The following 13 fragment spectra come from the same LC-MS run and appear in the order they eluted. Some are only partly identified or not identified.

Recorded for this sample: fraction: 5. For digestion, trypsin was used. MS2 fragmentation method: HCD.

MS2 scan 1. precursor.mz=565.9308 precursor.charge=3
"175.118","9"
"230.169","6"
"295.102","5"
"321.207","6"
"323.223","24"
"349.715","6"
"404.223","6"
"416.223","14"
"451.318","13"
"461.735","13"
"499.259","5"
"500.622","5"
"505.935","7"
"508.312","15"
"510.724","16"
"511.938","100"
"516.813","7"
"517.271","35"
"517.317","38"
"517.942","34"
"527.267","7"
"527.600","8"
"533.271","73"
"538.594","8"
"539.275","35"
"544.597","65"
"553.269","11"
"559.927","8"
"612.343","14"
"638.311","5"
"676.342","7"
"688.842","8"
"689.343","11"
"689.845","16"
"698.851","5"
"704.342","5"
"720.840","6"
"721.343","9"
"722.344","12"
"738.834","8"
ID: [TMTpro]-YNRS[Phospho]DIM[Oxidation]PSGR
Posterior probability: 0.50
Fragment matches: 533.27 -> parent-H3PO4³⁺; 544.60 -> parent-CH4SO³⁺; 510.72 -> b5²⁺; 612.34 -> y6-CH4SO; 416.22 -> y4; 461.74 -> b5-H3PO4²⁺; 175.12 -> y1; 559.93 -> parent-H2O³⁺; 676.34 -> y6; 404.22 -> b4-H3PO4²⁺; 499.26 -> y5-CH4SO

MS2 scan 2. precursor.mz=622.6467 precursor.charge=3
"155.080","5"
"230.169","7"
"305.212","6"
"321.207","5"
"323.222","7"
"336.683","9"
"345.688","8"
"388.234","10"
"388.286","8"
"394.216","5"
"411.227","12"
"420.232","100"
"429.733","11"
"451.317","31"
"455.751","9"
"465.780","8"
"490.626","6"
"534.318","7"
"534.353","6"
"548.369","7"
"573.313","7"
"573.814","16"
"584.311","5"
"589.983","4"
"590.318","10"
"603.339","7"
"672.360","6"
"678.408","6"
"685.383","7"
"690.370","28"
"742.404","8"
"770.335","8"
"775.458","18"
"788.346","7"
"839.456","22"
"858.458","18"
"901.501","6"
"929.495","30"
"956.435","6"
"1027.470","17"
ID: [TMTpro]-TQS[Phospho]SPAAPGSM[Oxidation]K[TMTpro]
Posterior probability: 0.55
Next best: [TMTpro]-TQSS[Phospho]PAAPGSM[Oxidation]K[TMTpro], 0.40
Same sequence; the site is what is uncertain.
Fragment matches, taking the likeliest candidate: 420.23 -> y5²⁺; 451.32 -> y1; 929.50 -> b7-H3PO4; 690.37 -> b4-H3PO4; 839.46 -> y5; 775.46 -> y5-CH4SO; 858.46 -> b6-H3PO4; 1027.47 -> b7; 411.23 -> y5-H2O²⁺; 388.23 -> y5-CH4SO²⁺; 455.75 -> y6²⁺; 742.40 -> y4; 770.34 -> b4-H2O; 603.34 -> b3-H3PO4; 788.35 -> b4; 534.32 -> b2; 685.38 -> y3; 305.21 -> tag ion; 956.44 -> b6; 678.41 -> y4-CH4SO; 534.35 -> y2-CH4SO; 155.08 -> internal PG; 589.98 -> parent-H3PO4³⁺

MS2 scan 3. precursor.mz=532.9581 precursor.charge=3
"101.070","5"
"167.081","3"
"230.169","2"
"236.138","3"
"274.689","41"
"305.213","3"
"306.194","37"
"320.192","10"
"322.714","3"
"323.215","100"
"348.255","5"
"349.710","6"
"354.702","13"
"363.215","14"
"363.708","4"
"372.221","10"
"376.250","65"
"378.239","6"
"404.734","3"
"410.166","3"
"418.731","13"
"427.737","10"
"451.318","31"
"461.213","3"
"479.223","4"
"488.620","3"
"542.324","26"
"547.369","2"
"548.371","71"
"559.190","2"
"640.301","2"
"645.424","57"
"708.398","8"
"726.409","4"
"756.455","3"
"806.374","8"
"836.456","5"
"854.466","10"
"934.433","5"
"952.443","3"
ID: [TMTpro]-APS[Phospho]PSQPPK[TMTpro]
Posterior probability: 0.99
Fragment matches: 323.22 -> y3²⁺; 548.37 -> y2; 376.25 -> b1; 645.42 -> y3; 274.69 -> y2²⁺; 451.32 -> y1; 542.32 -> b3-H3PO4; 854.47 -> b6-H3PO4; 806.37 -> b5-H2O; 101.07 -> immonium Q; 934.43 -> b6-H2O; 348.26 -> a1; 726.41 -> b5-H3PO4; 305.21 -> tag ion; 756.46 -> y4-NH3; 952.44 -> b6; 640.30 -> b3

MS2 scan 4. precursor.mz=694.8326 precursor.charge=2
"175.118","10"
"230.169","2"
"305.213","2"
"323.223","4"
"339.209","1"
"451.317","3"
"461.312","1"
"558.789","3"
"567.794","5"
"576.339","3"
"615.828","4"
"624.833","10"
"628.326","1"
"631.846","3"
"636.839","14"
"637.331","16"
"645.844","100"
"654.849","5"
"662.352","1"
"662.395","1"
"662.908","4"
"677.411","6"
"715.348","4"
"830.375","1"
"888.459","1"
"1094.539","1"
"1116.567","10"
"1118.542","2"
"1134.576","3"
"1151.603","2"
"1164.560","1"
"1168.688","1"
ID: [TMTpro]-RDGWS[Phospho]LDR
Posterior probability: 0.85
Fragment matches: 645.84 -> parent-H3PO4²⁺; 175.12 -> y1; 1116.57 -> b7-H3PO4; 715.35 -> y6-H3PO4; 576.34 -> b2; 558.79 -> b7-H3PO4²⁺; 305.21 -> tag ion; 830.38 -> y7-H3PO4; 461.31 -> b1; 888.46 -> b5-H3PO4

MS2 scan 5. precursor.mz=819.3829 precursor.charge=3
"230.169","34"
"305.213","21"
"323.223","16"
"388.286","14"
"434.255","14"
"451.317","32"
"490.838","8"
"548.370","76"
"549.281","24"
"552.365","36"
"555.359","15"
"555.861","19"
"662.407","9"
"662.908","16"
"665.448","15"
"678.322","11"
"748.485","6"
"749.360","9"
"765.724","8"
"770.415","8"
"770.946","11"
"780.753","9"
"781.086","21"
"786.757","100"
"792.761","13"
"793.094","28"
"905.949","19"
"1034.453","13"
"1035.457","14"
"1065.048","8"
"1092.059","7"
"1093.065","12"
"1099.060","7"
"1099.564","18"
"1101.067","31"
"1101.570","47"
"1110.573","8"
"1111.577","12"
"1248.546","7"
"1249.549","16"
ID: [TMTpro]-SQHS[Phospho]SGNGNDFEM[Oxidation]ITK[TMTpro]
Posterior probability: 0.15
Next best: [TMTpro]-SQHSS[Phospho]GNGNDFEM[Oxidation]ITK[TMTpro], 0.10; [TMTpro]-S[Phospho]QHSSGNGNDFEM[Oxidation]ITK[TMTpro], 0.05
Same sequence; the site is what is uncertain.
Fragment matches, taking the likeliest candidate: 552.37 -> y2; 451.32 -> y1; 305.21 -> tag ion; 665.45 -> y3; 748.49 -> y4-CH4SO

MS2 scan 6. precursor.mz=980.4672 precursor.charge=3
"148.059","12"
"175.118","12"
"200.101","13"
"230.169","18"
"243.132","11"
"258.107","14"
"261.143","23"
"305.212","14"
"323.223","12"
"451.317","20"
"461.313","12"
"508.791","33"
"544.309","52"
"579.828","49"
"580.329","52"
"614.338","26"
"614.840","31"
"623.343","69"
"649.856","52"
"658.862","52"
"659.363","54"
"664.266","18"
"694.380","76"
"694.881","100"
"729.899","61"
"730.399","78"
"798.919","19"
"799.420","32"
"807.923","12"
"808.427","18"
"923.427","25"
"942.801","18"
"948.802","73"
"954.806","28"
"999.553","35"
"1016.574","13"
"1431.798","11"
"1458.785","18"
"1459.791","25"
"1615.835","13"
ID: [TMTpro]-RPAASSAAAASAAASS[Phospho]PAGGGGEAQELLE
Posterior probability: 0.80
Next best: [TMTpro]-RPAASSAAAASAAAS[Phospho]SPAGGGGEAQELLE, 0.05
Same sequence; the site is what is uncertain.
Fragment matches, taking the likeliest candidate: 694.88 -> b13²⁺ isotope; 730.40 -> b14²⁺ isotope; 694.38 -> b13²⁺; 623.34 -> b11²⁺; 729.90 -> b14²⁺; 659.36 -> b12²⁺ isotope; 580.33 -> b10²⁺ isotope; 658.86 -> b12²⁺; 544.31 -> b9²⁺; 649.86 -> b12-H2O²⁺; 579.83 -> b10²⁺; 999.55 -> b8-NH3; 508.79 -> b8²⁺; 614.84 -> b11-H2O²⁺ isotope; 614.34 -> b11-H2O²⁺; 1459.79 -> b14 isotope; 261.14 -> y2; 808.43 -> b16-H3PO4²⁺ isotope; 1458.79 -> b14; 305.21 -> tag ion; 258.11 -> internal QE; 1016.57 -> b8; 200.10 -> internal AQ; 807.92 -> b16-H3PO4²⁺; 461.31 -> b1; 148.06 -> y1; 243.13 -> y2-H2O

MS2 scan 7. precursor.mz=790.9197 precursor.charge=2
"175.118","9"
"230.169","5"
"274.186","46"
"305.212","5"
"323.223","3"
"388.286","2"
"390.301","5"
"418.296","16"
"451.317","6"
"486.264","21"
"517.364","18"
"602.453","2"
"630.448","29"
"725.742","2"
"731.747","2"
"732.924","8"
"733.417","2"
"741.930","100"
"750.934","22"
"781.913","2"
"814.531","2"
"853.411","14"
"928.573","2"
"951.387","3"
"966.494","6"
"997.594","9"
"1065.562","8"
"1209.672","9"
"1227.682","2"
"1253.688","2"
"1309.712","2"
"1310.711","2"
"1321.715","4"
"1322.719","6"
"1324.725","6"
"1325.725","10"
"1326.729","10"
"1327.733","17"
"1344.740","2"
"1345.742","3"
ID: unassigned

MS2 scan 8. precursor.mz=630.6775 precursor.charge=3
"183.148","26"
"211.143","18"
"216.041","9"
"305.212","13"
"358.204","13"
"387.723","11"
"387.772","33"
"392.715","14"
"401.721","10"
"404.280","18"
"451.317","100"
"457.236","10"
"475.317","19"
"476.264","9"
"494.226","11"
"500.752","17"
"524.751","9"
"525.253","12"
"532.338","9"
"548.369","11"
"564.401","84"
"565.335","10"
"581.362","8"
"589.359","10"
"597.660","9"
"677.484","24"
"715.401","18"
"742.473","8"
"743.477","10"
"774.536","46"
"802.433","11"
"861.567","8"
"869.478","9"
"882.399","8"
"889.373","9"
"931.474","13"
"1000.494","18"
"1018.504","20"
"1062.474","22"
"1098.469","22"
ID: [TMTpro]-VAGGS[Phospho]GSESPLLK[TMTpro]
Posterior probability: 0.98
Fragment matches: 451.32 -> y1; 564.40 -> y2; 774.54 -> y4; 387.77 -> y4²⁺; 183.15 -> internal PL-CO; 677.48 -> y3; 1098.47 -> b9-H2O; 1018.50 -> b9-H3PO4; 475.32 -> b2; 211.14 -> internal PL; 715.40 -> b6-H3PO4; 404.28 -> b1; 931.47 -> b8-H3PO4; 305.21 -> tag ion; 802.43 -> b7-H3PO4; 589.36 -> b4; 532.34 -> b3; 861.57 -> y5; 882.40 -> b7-H2O

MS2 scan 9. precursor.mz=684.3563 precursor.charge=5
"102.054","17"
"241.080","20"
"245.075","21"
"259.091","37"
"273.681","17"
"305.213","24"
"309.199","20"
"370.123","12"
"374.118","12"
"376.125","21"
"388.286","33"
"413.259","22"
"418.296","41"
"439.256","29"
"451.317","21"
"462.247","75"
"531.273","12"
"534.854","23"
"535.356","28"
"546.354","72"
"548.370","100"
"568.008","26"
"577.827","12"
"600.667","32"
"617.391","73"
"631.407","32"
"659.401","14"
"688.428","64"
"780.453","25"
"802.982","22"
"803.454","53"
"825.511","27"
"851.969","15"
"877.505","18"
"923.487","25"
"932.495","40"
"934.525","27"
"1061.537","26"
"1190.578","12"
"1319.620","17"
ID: [TMTpro]-LQAADEEEELEGPPSYK[TMTpro]PPT[Phospho]PK[TMTpro]
Posterior probability: 0.99
Fragment matches: 548.37 -> y2; 462.25 -> y5²⁺; 617.39 -> b3; 546.35 -> b2; 688.43 -> b4; 803.45 -> b5; 418.30 -> b1; 932.50 -> b6; 259.09 -> internal EE; 631.41 -> y3-H3PO4; 600.67 -> y10³⁺; 825.51 -> y5-H3PO4; 1061.54 -> b7; 780.45 -> internal PSYK[TMTpro]; 923.49 -> y5; 305.21 -> tag ion; 413.26 -> y5-H3PO4²⁺; 802.98 -> y9-H3PO4²⁺; 245.08 -> internal DE; 376.13 -> internal PPT[Phospho]; 451.32 -> y1; 241.08 -> internal EE-H2O; 877.51 -> internal PPSYK[TMTpro]; 102.05 -> immonium E; 1319.62 -> b9; 851.97 -> y9²⁺; 1190.58 -> b8; 374.12 -> internal DEE

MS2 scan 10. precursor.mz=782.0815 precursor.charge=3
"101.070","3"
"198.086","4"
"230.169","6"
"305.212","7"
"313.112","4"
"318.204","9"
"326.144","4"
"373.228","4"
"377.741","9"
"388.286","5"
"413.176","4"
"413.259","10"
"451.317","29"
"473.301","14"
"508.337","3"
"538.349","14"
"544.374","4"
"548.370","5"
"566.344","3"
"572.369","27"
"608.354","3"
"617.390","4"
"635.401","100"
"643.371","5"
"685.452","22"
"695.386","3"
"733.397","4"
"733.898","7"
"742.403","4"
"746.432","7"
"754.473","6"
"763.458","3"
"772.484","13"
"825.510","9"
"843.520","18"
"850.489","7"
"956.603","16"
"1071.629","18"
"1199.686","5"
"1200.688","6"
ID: [TMTpro]-PAVLSALDQS[Phospho]QSQPSK[TMTpro]
Posterior probability: 0.95
Fragment matches: 635.40 -> y3; 451.32 -> y1; 572.37 -> b3; 685.45 -> b4; 843.52 -> b6; 1071.63 -> b8; 956.60 -> b7; 538.35 -> y2; 473.30 -> b2; 772.48 -> b5; 825.51 -> b6-H2O; 318.20 -> y3²⁺; 850.49 -> y5; 305.21 -> tag ion; 746.43 -> y4-NH3; 1200.69 -> b9 isotope; 754.47 -> b5-H2O; 1199.69 -> b9; 544.37 -> a3; 617.39 -> y3-H2O; 373.23 -> y4-H2O²⁺; 763.46 -> y4; 101.07 -> immonium Q

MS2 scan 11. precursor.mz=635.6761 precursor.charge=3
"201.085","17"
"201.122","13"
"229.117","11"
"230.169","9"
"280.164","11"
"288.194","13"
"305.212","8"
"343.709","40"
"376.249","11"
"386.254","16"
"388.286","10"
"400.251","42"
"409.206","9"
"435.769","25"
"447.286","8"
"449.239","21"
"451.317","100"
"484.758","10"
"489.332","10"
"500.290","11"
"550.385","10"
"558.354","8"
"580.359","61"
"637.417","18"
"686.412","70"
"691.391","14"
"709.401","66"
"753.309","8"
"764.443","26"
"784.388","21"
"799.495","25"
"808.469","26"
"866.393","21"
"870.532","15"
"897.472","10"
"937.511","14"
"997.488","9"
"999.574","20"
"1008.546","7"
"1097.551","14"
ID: [TMTpro]-ALS[Phospho]QLAEVEEK[TMTpro]
Posterior probability: 0.99
Fragment matches: 451.32 -> y1; 686.41 -> b4-H3PO4; 709.40 -> y3; 580.36 -> y2; 808.47 -> y4; 799.50 -> b5-H3PO4; 784.39 -> b4; 999.57 -> b7-H3PO4; 201.09 -> internal AE; 870.53 -> b6-H3PO4; 937.51 -> y5; 1097.55 -> b7; 691.39 -> y3-H2O; 201.12 -> internal EV-CO; 376.25 -> b1; 229.12 -> internal EV; 897.47 -> b5; 489.33 -> b2; 305.21 -> tag ion; 558.35 -> b3-H3PO4; 1008.55 -> y6

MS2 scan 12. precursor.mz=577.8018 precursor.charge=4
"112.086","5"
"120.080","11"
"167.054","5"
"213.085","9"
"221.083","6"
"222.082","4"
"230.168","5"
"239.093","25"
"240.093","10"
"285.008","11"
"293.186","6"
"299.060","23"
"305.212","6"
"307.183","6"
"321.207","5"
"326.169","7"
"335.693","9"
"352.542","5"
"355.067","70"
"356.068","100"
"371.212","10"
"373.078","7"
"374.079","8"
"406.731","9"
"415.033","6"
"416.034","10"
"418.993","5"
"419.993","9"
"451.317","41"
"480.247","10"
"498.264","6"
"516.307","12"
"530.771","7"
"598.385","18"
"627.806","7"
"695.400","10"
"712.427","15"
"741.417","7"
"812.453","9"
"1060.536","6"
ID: [TMTpro]-AAS[Phospho]PGAAM[Oxidation]TPDLLNFK[TMTpro]
Posterior probability: 0.85
Fragment matches: 451.32 -> y1; 598.39 -> y2; 712.43 -> y3; 516.31 -> b3-H3PO4; 120.08 -> immonium F; 695.40 -> y3-NH3; 812.45 -> b7-H3PO4; 741.42 -> b6-H3PO4; 326.17 -> internal PDL; 305.21 -> tag ion; 1060.54 -> b9-H3PO4

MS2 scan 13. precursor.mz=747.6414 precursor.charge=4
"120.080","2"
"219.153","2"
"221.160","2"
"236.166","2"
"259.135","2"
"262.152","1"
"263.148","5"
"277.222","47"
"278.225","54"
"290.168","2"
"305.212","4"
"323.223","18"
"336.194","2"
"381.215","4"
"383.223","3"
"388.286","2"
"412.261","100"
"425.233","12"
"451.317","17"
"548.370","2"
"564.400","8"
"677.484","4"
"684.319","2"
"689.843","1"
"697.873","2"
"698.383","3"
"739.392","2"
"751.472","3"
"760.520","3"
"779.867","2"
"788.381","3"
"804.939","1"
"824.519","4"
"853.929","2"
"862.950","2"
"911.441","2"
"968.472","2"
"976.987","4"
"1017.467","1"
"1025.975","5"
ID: [TMTpro]-IIT[Phospho]HPNFNGNTLDNDIM[Oxidation]LIK[TMTpro]
Posterior probability: 0.90
Fragment matches: 451.32 -> y1; 425.23 -> b4²⁺; 564.40 -> y2; 1025.98 -> b15²⁺; 976.99 -> b15-H3PO4²⁺; 677.48 -> y3; 305.21 -> tag ion; 824.52 -> y4; 788.38 -> b11-H2O²⁺; 751.47 -> b4-H3PO4; 760.52 -> y4-CH4SO; 911.44 -> b13²⁺; 120.08 -> immonium F; 853.93 -> b12²⁺; 697.87 -> b10-H3PO4²⁺; 1017.47 -> b15-NH3²⁺; 804.94 -> b12-H3PO4²⁺; 689.84 -> b9²⁺